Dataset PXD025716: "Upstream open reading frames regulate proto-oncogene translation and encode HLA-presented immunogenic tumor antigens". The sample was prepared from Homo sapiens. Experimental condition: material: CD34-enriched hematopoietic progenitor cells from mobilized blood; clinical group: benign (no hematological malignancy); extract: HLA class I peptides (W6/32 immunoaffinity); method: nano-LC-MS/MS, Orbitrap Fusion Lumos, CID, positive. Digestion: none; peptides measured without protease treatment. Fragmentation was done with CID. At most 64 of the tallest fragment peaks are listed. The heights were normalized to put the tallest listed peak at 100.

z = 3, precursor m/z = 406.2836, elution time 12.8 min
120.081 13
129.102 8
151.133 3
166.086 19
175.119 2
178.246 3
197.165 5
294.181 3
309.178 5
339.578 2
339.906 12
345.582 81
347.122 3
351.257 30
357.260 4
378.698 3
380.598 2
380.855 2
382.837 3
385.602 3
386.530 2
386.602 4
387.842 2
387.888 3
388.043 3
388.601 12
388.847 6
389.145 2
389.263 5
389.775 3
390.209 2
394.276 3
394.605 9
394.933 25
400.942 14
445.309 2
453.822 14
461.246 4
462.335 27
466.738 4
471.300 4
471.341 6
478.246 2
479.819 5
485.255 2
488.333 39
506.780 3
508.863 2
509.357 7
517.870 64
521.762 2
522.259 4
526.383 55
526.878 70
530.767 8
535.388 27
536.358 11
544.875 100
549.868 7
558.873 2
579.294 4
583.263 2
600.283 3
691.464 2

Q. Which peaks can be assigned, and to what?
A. 120.08 [imm F] | 166.09 [y1] | 294.18 [y2] | 389.78 [b6-NH3²⁺] | 453.82 [b7-NH3²⁺] | 462.34 [b7²⁺] | 479.82 [y7-NH3²⁺] | 488.33 [y7²⁺] | 509.36 [b4-NH3] | 517.87 [b8-NH3²⁺] | 526.38 [b4] | 536.36 [y8-NH3²⁺] | 544.88 [y8²⁺] | 691.46 [y5]

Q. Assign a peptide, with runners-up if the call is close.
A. KIKRLRKKF
Conf.: 99%

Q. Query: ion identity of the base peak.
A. You are looking at y8²⁺ at m/z 544.875, which corresponds to the last 8 residues (IKRLRKKF), charge 2+.

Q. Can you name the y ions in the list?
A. y1, y2, y5, y7 and y8.

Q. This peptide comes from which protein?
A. Large ribosomal subunit protein uL30 (RPL7, P18124), residues 29 to 37.

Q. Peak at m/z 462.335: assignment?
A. The peak at m/z 462.335 comes from b7²⁺, that is, the first 7 residues (KIKRLRK), charge 2+.